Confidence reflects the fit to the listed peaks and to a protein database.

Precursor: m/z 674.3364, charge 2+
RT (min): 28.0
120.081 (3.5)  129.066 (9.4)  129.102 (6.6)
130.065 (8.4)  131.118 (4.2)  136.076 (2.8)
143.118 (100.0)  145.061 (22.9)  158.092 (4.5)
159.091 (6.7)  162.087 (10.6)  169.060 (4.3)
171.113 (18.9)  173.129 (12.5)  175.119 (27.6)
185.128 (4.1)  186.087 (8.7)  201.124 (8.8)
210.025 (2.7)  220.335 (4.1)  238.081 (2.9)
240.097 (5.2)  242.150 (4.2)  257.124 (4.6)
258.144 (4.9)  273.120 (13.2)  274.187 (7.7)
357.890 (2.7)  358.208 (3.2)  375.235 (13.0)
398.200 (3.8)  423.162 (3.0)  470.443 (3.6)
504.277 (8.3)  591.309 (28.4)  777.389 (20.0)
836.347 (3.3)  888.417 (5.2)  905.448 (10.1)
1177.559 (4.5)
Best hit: GISGQQWSETVR
Probability correct: 0.99
Next best: none in contention
Modifications: none; Formula: C57H90N18O20; Monoisotopic mass: 1346.6579 Da; Error: +0.3 ppm; Share of listed intensity explained: 79%; Cleavages seen: 9 of 11; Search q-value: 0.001; Order not fixed by the main ion series: G1-I2, G4-Q5
Marked peaks:
| m/z | ion |
|---|---|
| 143.118 | a(2) |
| 145.061 | internal SG |
| 158.092 | y(1)-NH3 |
| 159.091 | imm(W) |
| 171.113 | b(2) |
| 173.129 | internal IS-CO |
| 175.119 | y(1) |
| 186.087 | internal GQ |
| 201.124 | internal IS |
| 257.124 | internal QQ |
| 258.144 | b(3) |
| 273.120 | internal SGQ |
| 274.187 | y(2) |
| 358.208 | y(3)-NH3 |
| 375.235 | y(3) |
| 504.277 | y(4) |
| 591.309 | y(5) |
| 777.389 | y(6) |
| 888.417 | y(7)-NH3 |
| 905.448 | y(7) |
| 1177.559 | y(10) |

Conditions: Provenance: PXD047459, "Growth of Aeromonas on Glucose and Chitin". Species in the dataset: Aeromonas bestiarum and Aeromonas rivuli. Conditions of this sample: strain: DSM 13956; material: culture supernatant (secretome); medium: M9 minimal medium with amorphous chitin 0.5 g/L. The enzyme used for digestion was trypsin. Mass spectrometer: Q Exactive HF. Fragmentation method: HCD.